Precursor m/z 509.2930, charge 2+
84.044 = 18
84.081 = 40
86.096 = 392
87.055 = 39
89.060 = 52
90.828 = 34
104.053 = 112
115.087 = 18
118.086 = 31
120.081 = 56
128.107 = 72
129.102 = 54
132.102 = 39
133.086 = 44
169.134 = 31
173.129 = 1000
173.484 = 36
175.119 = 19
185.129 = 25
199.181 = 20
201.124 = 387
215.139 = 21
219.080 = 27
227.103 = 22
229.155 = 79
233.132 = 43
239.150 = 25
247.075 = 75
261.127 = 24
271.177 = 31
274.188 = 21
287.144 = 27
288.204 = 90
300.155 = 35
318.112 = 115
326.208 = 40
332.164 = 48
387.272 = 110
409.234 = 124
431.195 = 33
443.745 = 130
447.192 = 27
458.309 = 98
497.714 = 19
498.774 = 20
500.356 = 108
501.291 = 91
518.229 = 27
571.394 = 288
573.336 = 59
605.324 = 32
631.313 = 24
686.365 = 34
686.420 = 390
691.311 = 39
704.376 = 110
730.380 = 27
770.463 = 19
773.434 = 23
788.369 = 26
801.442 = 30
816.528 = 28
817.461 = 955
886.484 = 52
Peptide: SIMDALVRI
Match confidence: secure, 99%
Modified residues: none
Theoretical neutral mass: 1016.5689 Da
Precursor mass error: +2.5 ppm
Matched intensity: 76%
Bond coverage: 7 of 8
Taxon: Homo sapiens
Neutral mass: 1016.571 Da
Fragment ions: 132.102 y1 | 288.204 y2 | 387.272 y3 | 500.356 y4 | 571.394 y5 | 686.420 y6 | 817.461 y7 | 409.234 y7++ | 201.124 b2 | 332.164 b3 | 447.192 b4 | 518.229 b5 | 631.313 b6 | 730.380 b7 | 886.484 b8 | 443.745 b8++ | 271.177 y2-NH3 | 173.129 a2 | 185.129 internal AL | 219.080 internal MD-CO | 247.075 internal MD | 300.155 internal DAL | 318.112 internal MDA | 431.195 internal IMDA | 86.096 imm. L/I | 104.053 imm. M

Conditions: Organism: Homo sapiens. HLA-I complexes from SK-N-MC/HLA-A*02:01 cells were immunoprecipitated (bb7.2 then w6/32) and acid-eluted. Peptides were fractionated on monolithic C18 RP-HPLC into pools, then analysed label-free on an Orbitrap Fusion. Sample conditions: run type: fraction series; strain: SK-N-MC expressing HLA-A*02:01; material: cells; health: Ewing sarcoma; treatment: interferon gamma; dose: 100 IU/mL; time: 24 h; extract: HLA class I peptides (bb7.2 immunoprecipitation); fraction: 4. Was there a digestion step? No, the peptides were measured without protease treatment. Peptides were fragmented with HCD and the spectra were recorded on Orbitrap Fusion.